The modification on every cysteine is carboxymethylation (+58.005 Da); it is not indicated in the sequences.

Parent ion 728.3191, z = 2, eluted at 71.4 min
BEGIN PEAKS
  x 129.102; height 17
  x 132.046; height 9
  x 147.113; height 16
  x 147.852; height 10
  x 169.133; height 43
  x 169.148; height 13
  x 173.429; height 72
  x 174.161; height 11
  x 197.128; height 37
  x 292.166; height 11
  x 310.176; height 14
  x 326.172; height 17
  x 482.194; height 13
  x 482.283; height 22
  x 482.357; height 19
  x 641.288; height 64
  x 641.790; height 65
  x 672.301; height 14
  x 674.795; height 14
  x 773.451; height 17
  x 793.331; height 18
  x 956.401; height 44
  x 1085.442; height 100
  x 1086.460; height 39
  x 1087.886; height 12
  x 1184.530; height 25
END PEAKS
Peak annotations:
129.102 → y_1-18
147.113 → y_1
326.172 → int PVE
641.288 → y_10(2+)
641.790 → y_10(2+) 13C
793.331 → y_6
956.401 → y_7
1085.442 → y_8
1184.530 → y_9
Rank 1: SSPVEYECINEK
Confidence: 99%
Formula: C61H94N14O25S; Organism: Mus musculus

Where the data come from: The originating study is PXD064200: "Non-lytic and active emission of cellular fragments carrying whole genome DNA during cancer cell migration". Sample origin: Mus musculus. enzyme=trypsin. The peptides were measured on Orbitrap Fusion.